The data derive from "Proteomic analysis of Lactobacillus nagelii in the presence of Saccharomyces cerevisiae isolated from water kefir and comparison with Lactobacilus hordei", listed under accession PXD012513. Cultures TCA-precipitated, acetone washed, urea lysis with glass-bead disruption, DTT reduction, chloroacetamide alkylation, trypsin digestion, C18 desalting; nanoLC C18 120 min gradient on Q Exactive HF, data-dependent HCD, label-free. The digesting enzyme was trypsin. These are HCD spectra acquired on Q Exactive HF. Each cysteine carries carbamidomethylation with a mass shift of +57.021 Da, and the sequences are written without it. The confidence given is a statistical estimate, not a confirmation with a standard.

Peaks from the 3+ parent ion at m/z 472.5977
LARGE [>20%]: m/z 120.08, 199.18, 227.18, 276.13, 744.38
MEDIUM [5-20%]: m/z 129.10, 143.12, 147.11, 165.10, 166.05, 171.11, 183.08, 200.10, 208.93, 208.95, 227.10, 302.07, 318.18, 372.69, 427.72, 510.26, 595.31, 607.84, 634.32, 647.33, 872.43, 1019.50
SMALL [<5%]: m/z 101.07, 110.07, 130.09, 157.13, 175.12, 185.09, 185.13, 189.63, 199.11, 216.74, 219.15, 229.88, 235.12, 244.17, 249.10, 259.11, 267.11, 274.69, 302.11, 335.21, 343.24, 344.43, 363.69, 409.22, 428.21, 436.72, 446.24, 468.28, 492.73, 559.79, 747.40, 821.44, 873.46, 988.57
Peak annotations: y1 (175.12), y3 (409.22), y4 (510.26), y5 (647.33), y6 (744.38), y6²⁺ (372.69), y7 (872.43), y7²⁺ (436.72), y8 (1019.50), y9²⁺ (559.79), y10²⁺ (595.31), b2 (227.18), y6-H2O²⁺ (363.69), y7-H2O²⁺ (427.72), y7-NH3²⁺ (428.21), a2 (199.18), internal AV-CO (143.12), internal IA-CO (157.13), internal AV (171.11), internal IA (185.13), internal PH (235.12), internal FQ (276.13), internal AVF (318.18), internal AVFQ (446.24), imm(Q) (101.07), imm(H) (110.07), imm(F) (120.08)
Ranking: {"IIAVFQPHTFSR": "high, 99%"}
Chemical formula: C67H102N18O16
Calculated mass: 1414.7721 Da
Mass error: -0.6 ppm
Share of listed intensity explained: 71%
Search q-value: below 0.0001
Neutral mass: 1414.771 Da
Order not shown by the fragments: F10-S11